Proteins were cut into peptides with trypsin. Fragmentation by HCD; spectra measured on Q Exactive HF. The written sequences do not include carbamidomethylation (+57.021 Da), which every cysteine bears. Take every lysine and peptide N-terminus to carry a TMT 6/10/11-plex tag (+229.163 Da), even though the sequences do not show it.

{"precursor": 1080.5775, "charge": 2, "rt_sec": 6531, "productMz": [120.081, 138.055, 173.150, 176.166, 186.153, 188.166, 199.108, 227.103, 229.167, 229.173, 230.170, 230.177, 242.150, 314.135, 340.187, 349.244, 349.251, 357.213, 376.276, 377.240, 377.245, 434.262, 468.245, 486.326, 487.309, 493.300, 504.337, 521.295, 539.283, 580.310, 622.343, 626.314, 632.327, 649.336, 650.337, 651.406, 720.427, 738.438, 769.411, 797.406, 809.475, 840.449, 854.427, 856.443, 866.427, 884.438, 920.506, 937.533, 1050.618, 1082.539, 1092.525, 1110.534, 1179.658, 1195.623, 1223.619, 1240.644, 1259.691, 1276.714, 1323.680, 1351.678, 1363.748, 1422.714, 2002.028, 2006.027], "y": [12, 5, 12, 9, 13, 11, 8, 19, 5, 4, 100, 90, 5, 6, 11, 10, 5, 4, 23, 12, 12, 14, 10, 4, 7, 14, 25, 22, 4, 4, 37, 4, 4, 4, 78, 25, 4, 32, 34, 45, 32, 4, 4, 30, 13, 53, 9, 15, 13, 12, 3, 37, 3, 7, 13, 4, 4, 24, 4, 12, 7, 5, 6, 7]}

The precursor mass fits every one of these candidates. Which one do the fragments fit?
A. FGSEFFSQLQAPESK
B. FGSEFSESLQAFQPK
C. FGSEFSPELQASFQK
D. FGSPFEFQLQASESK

(C)

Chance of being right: 0.99
Fragment matches:
y1: 376.276
y2: 504.337
y3: 651.406
y4: 738.438
y5: 809.475
y6: 937.533
y7: 1050.618
y8: 1179.658
y9: 1276.714
y10: 1363.748
b1: 377.240
b2: 434.262
b3: 521.295
b4: 650.337
b5: 797.406
b6: 884.438
b8: 1110.534
b9: 1223.619
b10: 1351.678
b11: 1422.714
y2-H2O: 486.326
y2-NH3: 487.309
y4-H2O: 720.427
y6-NH3: 920.506
y9-NH3: 1259.691
b4-H2O: 632.327
b6-H2O: 866.427
b8-H2O: 1092.525
a1: 349.244
a3: 493.300
a4: 622.343
a5: 769.411
a6: 856.443
a8: 1082.539
a9: 1195.623
a10: 1323.680
internal-PE-CO: 199.108
internal-PE: 227.103
internal-LQ: 242.150
internal-SPE: 314.135
internal-PEL: 340.187
internal-PELQ: 468.245
internal-PELQA: 539.283
internal-PELQAS: 626.314
F immonium: 120.081
intact tag: 230.170